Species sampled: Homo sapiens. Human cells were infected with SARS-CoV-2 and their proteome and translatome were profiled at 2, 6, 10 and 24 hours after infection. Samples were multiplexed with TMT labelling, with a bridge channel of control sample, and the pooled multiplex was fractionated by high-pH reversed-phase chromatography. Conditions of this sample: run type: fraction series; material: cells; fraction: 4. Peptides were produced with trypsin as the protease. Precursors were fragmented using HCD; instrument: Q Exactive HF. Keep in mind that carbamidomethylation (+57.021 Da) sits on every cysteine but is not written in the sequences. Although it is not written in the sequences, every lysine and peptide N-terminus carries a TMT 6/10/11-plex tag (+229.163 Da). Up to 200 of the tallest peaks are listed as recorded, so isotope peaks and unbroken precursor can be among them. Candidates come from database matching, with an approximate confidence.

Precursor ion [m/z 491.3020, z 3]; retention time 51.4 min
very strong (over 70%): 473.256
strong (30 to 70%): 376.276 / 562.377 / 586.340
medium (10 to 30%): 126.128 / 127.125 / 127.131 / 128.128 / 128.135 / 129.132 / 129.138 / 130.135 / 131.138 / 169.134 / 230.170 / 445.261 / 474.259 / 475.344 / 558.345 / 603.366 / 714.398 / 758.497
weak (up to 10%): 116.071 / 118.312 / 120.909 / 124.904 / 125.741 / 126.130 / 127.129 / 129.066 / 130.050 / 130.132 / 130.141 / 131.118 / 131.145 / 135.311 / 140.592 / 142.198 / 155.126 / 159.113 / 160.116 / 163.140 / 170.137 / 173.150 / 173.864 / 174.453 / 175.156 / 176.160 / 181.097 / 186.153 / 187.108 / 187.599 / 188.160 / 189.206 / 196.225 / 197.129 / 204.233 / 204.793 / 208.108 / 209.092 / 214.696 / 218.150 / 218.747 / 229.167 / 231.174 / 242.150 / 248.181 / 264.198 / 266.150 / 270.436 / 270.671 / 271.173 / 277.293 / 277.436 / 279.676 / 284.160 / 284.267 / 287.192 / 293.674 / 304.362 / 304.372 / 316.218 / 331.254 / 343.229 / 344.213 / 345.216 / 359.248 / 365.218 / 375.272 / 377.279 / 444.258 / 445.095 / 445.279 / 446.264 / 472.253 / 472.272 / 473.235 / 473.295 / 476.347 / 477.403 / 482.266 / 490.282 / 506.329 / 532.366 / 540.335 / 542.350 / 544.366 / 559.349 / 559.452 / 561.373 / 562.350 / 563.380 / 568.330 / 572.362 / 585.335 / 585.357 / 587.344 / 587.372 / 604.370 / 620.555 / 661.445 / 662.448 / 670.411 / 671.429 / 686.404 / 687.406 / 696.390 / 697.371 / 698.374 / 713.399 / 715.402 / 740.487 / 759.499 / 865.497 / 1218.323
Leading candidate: GGEIQPVSVK
Est. probability: 99%
Chemical formula: C60[13C]8H116N14[15N]2O19; Matched intensity: 89%; Backbone bonds with an ion: 9 of 9; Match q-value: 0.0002; Species: Homo sapiens; Observed mass: 1470.884 Da; Order taken from the database: none
Peak annotations:
376.276 y1
475.344 y2
562.377 y3
661.445 y4
758.497 y5
287.192 b1
344.213 b2
473.256 b3
586.340 b4
714.398 b5
359.248 y1-NH3
544.366 y3-H2O
740.487 y5-H2O
568.330 b4-H2O
696.390 b5-H2O
697.371 b5-NH3
316.218 a2
445.261 a3
558.345 a4
686.404 a5
159.113 internal-VS-CO
169.134 internal-PV-CO
187.108 internal-VS
197.129 internal-PV
242.150 internal-IQ
266.150 internal-PVS-H2O
284.160 internal-PVS
230.170 tag ion
126.128 tag reporter
126.130 tag reporter
127.125 tag reporter
127.129 tag reporter
127.131 tag reporter
128.128 tag reporter
128.135 tag reporter
129.132 tag reporter
129.138 tag reporter
130.132 tag reporter
130.135 tag reporter
130.141 tag reporter
131.138 tag reporter
131.145 tag reporter
160.116 internal-VS-CO 13C
170.137 internal-PV-CO 13C
231.174 tag ion 13C
345.216 b2 13C
377.279 y1 13C
446.264 a3 13C
474.259 b3 13C
476.347 y2 13C
559.349 a4 13C
563.380 y3 13C
587.344 b4 13C
662.448 y4 13C
687.406 a5 13C
698.374 b5-NH3 13C
715.402 b5 13C
759.499 y5 13C